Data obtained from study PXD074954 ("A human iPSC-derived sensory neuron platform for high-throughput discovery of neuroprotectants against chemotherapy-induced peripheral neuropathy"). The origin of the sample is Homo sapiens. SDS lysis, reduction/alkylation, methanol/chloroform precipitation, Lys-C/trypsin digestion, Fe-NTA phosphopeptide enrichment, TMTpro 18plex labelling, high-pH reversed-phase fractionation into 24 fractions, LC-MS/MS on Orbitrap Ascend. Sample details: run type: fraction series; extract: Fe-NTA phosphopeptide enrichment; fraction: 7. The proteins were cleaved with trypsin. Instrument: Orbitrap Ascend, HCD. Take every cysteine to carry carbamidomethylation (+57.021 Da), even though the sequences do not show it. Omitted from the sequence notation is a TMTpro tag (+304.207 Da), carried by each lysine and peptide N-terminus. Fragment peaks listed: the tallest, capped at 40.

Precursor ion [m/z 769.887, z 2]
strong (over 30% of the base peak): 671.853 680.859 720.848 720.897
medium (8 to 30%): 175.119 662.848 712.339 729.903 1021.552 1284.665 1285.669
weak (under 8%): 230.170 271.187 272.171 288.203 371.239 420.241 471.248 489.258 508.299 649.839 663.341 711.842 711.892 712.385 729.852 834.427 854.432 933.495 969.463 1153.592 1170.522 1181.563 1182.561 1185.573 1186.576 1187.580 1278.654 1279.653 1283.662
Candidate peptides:
#1 DANTQVHT(+79.97)LR (prob. 99%)
Modifications: phosphorylation on T8
Molecular formula: C55[13C]7H105N18[15N]2O23P
Intensity explained: 29%
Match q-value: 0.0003
Neutral mass: 1537.759 Da
Annotation: y1 (175.12), y2 (288.20), b1 (420.24), b5 (834.43), b6 (933.50), y3-H3PO4 (371.24), y4-H3PO4 (508.30), y9-H3PO4 (1021.55), b8-H3PO4 (1153.59), parent-H3PO4++ (720.90)